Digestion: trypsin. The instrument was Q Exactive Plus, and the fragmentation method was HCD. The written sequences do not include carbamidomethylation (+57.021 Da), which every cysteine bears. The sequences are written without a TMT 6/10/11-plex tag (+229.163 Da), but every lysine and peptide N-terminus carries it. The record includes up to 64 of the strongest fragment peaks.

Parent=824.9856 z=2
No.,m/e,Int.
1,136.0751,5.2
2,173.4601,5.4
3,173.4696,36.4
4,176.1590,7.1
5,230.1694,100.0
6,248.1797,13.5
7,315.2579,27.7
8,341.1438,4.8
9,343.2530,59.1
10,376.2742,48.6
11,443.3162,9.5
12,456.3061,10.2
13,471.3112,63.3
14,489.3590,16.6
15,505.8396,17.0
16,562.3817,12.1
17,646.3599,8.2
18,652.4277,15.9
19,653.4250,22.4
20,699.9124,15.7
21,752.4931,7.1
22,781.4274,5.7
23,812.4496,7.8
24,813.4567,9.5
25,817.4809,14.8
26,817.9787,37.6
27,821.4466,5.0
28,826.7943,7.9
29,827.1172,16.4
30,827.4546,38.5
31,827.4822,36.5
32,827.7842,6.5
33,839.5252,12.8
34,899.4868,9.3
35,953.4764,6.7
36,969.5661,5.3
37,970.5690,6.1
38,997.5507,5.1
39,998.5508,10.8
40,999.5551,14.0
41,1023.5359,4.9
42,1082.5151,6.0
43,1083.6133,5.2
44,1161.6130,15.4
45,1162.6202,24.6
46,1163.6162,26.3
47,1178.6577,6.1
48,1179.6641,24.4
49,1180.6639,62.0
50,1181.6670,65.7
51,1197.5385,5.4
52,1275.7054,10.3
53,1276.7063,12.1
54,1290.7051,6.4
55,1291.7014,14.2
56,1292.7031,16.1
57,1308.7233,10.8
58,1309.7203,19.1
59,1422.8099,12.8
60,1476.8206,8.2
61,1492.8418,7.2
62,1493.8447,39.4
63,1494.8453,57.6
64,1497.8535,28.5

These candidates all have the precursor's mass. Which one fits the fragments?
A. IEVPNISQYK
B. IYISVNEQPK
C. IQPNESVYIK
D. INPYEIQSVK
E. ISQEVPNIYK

The answer is IQPNESVYIK, option C.

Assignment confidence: 99%
Assigned peaks: 136.0751 is imm Y, 230.1694 is tag ion, 315.2579 is a1+, 341.1438 is int PNE, 343.2530 is b1+, 376.2742 is y1+, 443.3162 is a2+, 471.3112 is b2+, 489.3590 is y2+, 997.5507 is b7+, 1178.6577 is y8+